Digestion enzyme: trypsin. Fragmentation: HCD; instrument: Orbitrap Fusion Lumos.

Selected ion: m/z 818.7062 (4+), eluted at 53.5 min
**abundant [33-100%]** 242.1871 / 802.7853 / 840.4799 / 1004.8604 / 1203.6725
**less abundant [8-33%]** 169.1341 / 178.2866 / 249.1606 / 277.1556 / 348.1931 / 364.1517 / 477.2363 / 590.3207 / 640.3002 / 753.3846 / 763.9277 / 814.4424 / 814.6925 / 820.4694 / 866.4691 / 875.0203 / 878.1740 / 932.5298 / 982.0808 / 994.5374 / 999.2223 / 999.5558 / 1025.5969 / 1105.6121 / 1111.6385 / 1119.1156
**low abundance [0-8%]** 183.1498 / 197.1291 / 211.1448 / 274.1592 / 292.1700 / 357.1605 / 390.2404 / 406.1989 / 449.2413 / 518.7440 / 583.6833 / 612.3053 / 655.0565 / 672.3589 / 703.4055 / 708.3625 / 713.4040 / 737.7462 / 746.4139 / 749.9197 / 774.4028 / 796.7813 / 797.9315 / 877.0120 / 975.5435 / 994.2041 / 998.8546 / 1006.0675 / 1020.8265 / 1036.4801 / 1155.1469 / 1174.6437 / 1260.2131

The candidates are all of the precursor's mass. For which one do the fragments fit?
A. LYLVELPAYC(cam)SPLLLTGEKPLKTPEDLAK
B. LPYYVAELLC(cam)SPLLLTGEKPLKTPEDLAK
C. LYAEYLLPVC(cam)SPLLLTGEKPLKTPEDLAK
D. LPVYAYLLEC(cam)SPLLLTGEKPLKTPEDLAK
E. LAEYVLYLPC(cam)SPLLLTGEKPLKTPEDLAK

Result: C, LYAEYLLPVC(cam)SPLLLTGEKPLKTPEDLAK.

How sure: 99%
Fragment annotation: 672.3589 (y6), 1111.6385 (y10), 713.4040 (y13^2 +GEK), 763.9277 (y14^2 +T), 820.4694 (y15^2 +L), 877.0120 (y16^2 +L), 982.0808 (y18^2 +PL), 655.0565 (y18^3), 1025.5969 (y19^2 +S), 1105.6121 (y20^2 +C(cam)), 1155.1469 (y21^2 +V), 1203.6725 (y22^2 +P), 802.7853 (y22^3), 1260.2131 (y23^2 +L), 840.4799 (y23^3), 878.1740 (y24^3 +L), 932.5298 (y25^3 +Y), 975.5435 (y26^3 +E), 999.2223 (y27^3 +A), 277.1556 (b2 +LY), 348.1931 (b3 +A), 477.2363 (b4 +E), 640.3002 (b5 +Y), 753.3846 (b6 +L), 866.4691 (b7 +L), 249.1606 (a2), 449.2413 (a4), 612.3053 (a5), 814.4424 (p-NH3^4), 169.1341 (internal PV-CO), 183.1498 (internal LP-CO), 197.1291 (internal PV), 211.1448 (internal LP), 242.1871 (internal LK), 357.1605 (internal PVC(cam)), 364.1517 (internal YAE), 390.2404 (internal YLL), 406.1989 (internal EYL), 814.6925 (p-NH3^4 isotope), 999.5558 (y27^3 isotope)